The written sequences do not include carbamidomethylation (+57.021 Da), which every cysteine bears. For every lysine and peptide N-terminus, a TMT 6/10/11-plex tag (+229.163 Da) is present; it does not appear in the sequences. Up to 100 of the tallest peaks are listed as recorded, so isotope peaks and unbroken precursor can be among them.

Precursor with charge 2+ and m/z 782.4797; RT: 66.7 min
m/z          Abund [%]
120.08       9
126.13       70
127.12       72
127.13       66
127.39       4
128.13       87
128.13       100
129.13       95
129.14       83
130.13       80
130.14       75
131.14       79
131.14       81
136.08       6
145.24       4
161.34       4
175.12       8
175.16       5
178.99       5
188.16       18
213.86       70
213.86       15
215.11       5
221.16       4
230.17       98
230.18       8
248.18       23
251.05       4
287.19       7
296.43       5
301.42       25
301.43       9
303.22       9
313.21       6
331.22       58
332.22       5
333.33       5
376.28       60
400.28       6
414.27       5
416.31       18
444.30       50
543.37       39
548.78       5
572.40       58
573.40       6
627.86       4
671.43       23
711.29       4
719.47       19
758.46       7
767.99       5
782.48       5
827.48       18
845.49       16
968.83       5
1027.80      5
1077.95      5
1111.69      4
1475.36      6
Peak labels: {"376.28": "y1+", "572.40": "y3+", "719.47": "y4+", "331.22": "b1+", "444.30": "b2+", "543.37": "b3+", "671.43": "b4+", "758.46": "b5+", "845.49": "b6+", "827.48": "b6-H2O+", "303.22": "a1+", "416.31": "a2+", "782.48": "precursor++", "120.08": "Imm-F", "230.17": "whole tag", "126.13": "reporter", "127.12": "reporter", "127.13": "reporter", "128.13": "reporter", "128.13": "reporter", "129.13": "reporter", "129.14": "reporter", "130.13": "reporter", "130.14": "reporter", "131.14": "reporter", "131.14": "reporter", "332.22": "b1+ M+1", "573.40": "y3+ M+1"}
Top hit: TIVQSSFPVK
P(correct): 0.99
Other contenders: n/a
Calculated mass: 1562.9438 Da
Bond coverage: 8 of 9
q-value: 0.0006
Species: Mus musculus
Measured neutral mass: 1562.945 Da
Residues whose order the peaks leave open: P8-V9

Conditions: Taxon: Mus musculus. Conditions of this sample: run type: fraction series; material: hippocampus; time: 12 months of age; extract: RIPA-insoluble fraction (8 M urea, 2% SDS); tmt mix: wild type and N40K transgenic; fraction: 28. The digest was prepared with trypsin. Precursors were fragmented using HCD; instrument: Q Exactive HF.